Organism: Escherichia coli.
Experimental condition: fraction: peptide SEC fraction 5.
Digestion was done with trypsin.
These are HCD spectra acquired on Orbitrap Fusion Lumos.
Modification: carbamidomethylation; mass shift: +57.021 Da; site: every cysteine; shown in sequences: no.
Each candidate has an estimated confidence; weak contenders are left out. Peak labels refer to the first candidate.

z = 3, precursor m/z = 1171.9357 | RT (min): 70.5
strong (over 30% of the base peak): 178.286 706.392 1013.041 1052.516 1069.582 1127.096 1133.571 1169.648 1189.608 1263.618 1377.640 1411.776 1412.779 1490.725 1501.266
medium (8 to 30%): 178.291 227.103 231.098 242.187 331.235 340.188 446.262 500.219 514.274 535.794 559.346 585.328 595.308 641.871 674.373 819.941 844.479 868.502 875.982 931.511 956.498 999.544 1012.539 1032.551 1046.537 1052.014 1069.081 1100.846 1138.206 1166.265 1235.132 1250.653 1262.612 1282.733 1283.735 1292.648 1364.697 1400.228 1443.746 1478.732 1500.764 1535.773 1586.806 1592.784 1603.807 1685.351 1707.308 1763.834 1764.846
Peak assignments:
* 227.103 = EP internal
* 242.187 = y2-H2O
* 331.235 = y3
* 340.188 = LEP internal
* 446.262 = y4
* 500.219 = PELC internal
* 514.274 = b4
* 535.794 = b9^2
* 559.346 = y5
* 585.328 = b10^2
* 641.871 = b11^2
* 674.373 = y6
* 706.392 = b12^2
* 844.479 = y8
* 868.502 = b7
* 875.982 = b15^2
* 931.511 = y9
* 999.544 = b8
* 1012.539 = b17^2
* 1013.041 = b17^2 isotope
* 1046.537 = y10
* 1052.014 = y19^2
* 1052.516 = y19^2 isotope
* 1069.081 = b18^2
* 1069.582 = b18^2 isotope
* 1133.571 = y11
* 1166.265 = precursor-NH3^3
* 1169.648 = b10
* 1262.612 = y12
* 1263.618 = y12 isotope
* 1282.733 = b11
* 1283.735 = b11 isotope
* 1377.640 = y13
* 1411.776 = b12
* 1412.779 = b12 isotope
* 1490.725 = y14
* 1500.764 = y27^2
* 1501.266 = y27^2 isotope
* 1603.807 = y15
* 1763.834 = y16
* 1764.846 = y16 isotope
Sequence: KRNDILQMAVLEPELCILDESDSGLDIDALK [0.99]
Precursor error: +3.1 ppm
Share of listed intensity explained: 68%
Bonds covered: 20 of 30
Protein match: Probable ATP-dependent transporter SufC (sufC, P77499)
Location: 152-182
Species: Escherichia coli
Order taken from the database: K1-D4, I5-Q7, P13-L15, G24-L25, A29-K31